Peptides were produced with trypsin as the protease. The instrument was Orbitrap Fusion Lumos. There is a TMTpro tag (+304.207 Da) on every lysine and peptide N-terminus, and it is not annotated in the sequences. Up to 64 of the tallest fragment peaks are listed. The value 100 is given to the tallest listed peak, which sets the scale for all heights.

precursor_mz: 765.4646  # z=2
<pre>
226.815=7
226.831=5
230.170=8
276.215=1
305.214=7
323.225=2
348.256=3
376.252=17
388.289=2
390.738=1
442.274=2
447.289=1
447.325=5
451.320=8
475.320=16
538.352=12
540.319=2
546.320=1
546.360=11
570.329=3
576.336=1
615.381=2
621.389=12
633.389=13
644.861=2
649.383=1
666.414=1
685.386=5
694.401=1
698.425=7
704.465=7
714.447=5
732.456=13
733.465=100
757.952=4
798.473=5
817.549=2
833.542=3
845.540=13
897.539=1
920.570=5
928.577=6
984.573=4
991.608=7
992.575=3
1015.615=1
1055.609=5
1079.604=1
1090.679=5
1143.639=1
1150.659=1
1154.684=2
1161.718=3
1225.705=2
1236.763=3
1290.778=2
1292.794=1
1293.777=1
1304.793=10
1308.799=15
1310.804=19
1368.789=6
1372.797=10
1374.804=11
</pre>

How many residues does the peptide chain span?
The peptide is 9 residues long.

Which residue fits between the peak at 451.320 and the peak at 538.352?
A residue mass of 87.032, that of serine (S), matches the observed gap of 87.032.

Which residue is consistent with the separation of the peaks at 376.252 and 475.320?
The gap comes to 99.068. The residue that fits is valine (V), residue mass 99.068.

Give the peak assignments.
precursor-CH4SO^2 = 733.465; b1 = 376.252; b2 = 475.320; b6 = 845.540; b5 = 732.456; b4 = 633.389; y3-CH4SO = 621.389; y2 = 538.352; b3 = 546.360; y1 = 451.320; y7-CH4SO = 991.608; intact tag = 305.214; a5 = 704.465; b7-CH4SO = 928.577; a2 = 447.325; y8-CH4SO = 1090.679; y6-CH4SO = 920.570; b5-H2O = 714.447; y3 = 685.386; y7 = 1055.609; y4 = 798.473; y6 = 984.573; a1 = 348.256; b7 = 992.575; y5-CH4SO = 833.542; a6 = 817.549; b4-H2O = 615.381; y8 = 1154.684; y5 = 897.539; y4-H2O^2 = 390.738; b8 = 1079.604; b8-CH4SO = 1015.615

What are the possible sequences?
AVASVLM[+15.9949]SK - 99%

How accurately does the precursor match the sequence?
A theoretical m/z of 765.4645 puts the error at +0.2 ppm.

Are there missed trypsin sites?
None.